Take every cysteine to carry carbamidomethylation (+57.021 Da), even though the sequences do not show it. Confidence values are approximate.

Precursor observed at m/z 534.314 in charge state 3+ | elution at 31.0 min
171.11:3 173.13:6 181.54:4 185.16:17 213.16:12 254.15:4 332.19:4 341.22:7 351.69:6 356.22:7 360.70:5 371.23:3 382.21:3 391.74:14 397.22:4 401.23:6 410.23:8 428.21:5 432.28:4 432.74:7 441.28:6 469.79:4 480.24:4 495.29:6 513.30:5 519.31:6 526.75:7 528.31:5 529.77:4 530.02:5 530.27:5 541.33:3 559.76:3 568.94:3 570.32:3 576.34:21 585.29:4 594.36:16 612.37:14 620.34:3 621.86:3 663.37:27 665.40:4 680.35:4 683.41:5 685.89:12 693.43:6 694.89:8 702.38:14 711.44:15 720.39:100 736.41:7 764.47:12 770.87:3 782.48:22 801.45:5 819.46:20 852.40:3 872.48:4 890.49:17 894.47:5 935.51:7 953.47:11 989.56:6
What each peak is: a2 = 185.16; b2 = 213.16; b3 = 341.22; p-H2O+++ = 528.31; b5 = 541.33; b6-H2O = 594.36; b6 = 612.37; y12-H2O++ = 621.86; y13-H2O++ = 685.89; y13++ = 694.89; y9 = 989.56
Plausible peptides: {"VLQLSALLKQADSSK": "likely"}
Precursor neutral mass: 1599.920 Da

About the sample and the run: Origin (species): Homo sapiens. Sample details: treatment: in situ SDA crosslinking with UV; fraction: SEC fraction 8. Peptides were generated by digestion with trypsin. MS/MS acquired on Orbitrap Eclipse.